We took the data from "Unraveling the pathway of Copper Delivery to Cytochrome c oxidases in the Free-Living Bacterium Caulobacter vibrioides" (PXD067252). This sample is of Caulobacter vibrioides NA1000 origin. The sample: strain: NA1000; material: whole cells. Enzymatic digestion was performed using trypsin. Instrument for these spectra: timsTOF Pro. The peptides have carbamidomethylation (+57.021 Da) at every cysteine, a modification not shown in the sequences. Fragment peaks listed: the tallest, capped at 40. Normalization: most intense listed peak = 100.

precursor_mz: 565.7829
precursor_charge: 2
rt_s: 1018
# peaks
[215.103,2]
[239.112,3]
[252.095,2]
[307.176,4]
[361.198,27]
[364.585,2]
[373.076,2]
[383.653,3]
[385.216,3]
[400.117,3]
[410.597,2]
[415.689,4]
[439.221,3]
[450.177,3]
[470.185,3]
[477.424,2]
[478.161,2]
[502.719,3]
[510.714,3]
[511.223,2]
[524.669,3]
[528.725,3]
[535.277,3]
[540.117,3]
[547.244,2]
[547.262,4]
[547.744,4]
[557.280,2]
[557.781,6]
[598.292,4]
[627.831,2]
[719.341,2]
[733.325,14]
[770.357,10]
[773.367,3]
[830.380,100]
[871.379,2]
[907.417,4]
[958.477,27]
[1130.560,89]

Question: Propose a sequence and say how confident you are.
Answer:
- TAKPGEADWR - 99%

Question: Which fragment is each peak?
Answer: y7 (830.38); p (1130.56); y2 (361.20); y8 (958.48); y6 (733.33); b8 (770.36); y7^2 (415.69); y4 (547.26); internal PGEAD (470.19)

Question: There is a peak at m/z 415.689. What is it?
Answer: At m/z 415.689: y7^2, corresponding to the last 7 residues (PGEADWR), charge 2+.

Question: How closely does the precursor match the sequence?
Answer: Expected m/z 565.7831; deviation -0.3 ppm.